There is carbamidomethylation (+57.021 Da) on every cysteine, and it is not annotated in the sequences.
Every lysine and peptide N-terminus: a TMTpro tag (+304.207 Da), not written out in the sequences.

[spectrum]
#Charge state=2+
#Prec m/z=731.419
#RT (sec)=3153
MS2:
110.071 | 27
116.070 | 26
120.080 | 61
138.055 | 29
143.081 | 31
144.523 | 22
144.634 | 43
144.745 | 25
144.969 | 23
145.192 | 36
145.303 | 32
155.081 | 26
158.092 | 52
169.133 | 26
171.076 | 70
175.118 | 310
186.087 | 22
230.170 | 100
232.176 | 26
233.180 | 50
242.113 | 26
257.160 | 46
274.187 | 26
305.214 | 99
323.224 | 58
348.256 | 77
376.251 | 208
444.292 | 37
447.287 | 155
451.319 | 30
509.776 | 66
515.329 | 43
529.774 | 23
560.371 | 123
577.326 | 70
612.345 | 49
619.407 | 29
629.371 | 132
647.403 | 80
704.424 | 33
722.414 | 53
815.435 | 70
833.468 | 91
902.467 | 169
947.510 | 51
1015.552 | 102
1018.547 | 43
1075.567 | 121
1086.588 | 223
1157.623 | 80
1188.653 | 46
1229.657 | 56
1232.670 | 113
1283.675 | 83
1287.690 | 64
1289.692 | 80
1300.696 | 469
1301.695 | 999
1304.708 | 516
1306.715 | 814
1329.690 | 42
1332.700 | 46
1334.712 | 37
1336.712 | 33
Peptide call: AAISGENAGLVR
Certainty: confident
Other contenders: none
Modifications: only the fixed ones | Molecular formula: C56[13C]7H109N17[15N]2O20 | Backbone bonds with an ion: 11 of 11 | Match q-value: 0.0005 | Taxon: Homo sapiens | Residues the ladder does not order: none
Fragment assignments:
* 158.092 = y1-NH3
* 175.118 = y1
* 257.160 = y2-NH3
* 274.187 = y2
* 305.214 = intact tag
* 348.256 = a1
* 376.251 = b1
* 444.292 = y4
* 447.287 = b2
* 515.329 = y5
* 560.371 = b3
* 612.345 = y6-NH3
* 619.407 = a4
* 629.371 = y6
* 647.403 = b4
* 704.424 = b5
* 722.414 = precursor-H2O 2+
* 815.435 = y8
* 833.468 = b6
* 902.467 = y9
* 947.510 = b7
* 1015.552 = y10
* 1018.547 = b8
* 1075.567 = b9
* 1086.588 = y11
* 1188.653 = b10

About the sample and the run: Organism: Homo sapiens. The digestion used trypsin. Which instrument and fragmentation? Orbitrap Exploris 480 and HCD.